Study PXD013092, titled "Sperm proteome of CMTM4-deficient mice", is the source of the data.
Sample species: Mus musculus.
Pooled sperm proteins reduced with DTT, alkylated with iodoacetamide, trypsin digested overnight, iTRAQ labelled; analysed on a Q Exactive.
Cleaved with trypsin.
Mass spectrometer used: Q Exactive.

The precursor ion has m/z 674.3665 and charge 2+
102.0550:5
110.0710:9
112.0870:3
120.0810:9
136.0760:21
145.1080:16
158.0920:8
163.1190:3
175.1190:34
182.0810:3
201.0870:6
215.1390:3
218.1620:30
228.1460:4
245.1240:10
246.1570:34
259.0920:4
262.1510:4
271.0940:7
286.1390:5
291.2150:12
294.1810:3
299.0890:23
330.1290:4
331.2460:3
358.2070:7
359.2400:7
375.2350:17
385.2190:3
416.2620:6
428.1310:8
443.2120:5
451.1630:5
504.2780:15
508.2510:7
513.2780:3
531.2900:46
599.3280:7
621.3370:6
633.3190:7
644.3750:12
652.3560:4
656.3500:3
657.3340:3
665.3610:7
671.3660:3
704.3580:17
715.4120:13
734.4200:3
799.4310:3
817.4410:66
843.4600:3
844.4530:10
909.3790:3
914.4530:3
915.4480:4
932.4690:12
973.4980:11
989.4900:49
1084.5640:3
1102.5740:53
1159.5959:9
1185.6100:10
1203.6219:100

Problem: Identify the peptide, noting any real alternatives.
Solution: [+144.1021]-TLGDLAEELSR (0.99)

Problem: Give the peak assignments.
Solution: 175.1190 -> y(1), 262.1510 -> y(2), 375.2350 -> y(3), 504.2780 -> y(4), 633.3190 -> y(5), 704.3580 -> y(6), 817.4410 -> y(7), 932.4690 -> y(8), 989.4900 -> y(9), 1102.5740 -> y(10), 246.1570 -> b(1), 359.2400 -> b(2), 416.2620 -> b(3), 531.2900 -> b(4), 644.3750 -> b(5), 715.4120 -> b(6), 844.4530 -> b(7), 973.4980 -> b(8), 158.0920 -> y(1)-NH3, 245.1240 -> y(2)-NH3, 358.2070 -> y(3)-NH3, 799.4310 -> y(7)-H2O, 914.4530 -> y(8)-H2O, 915.4480 -> y(8)-NH3, 1084.5640 -> y(10)-H2O, 513.2780 -> b(4)-H2O, 218.1620 -> a(1), 331.2460 -> a(2), 665.3610 -> parent-H2O²⁺, 201.0870 -> int(AE), 259.0920 -> int(EE), 286.1390 -> int(LGD), 330.1290 -> int(AEE), 443.2120 -> int(LAEE), 102.0550 -> imm E, 112.0870 -> imm R-NH3, 145.1080 -> intact tag

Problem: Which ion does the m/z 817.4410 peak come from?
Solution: The peak at m/z 817.4410 is assigned to y(7), which represents the last 7 residues (LAEELSR), charge 1+.

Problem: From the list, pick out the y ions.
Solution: y1, y2, y3, y4, y5, y6, y7, y8, y9 and y10.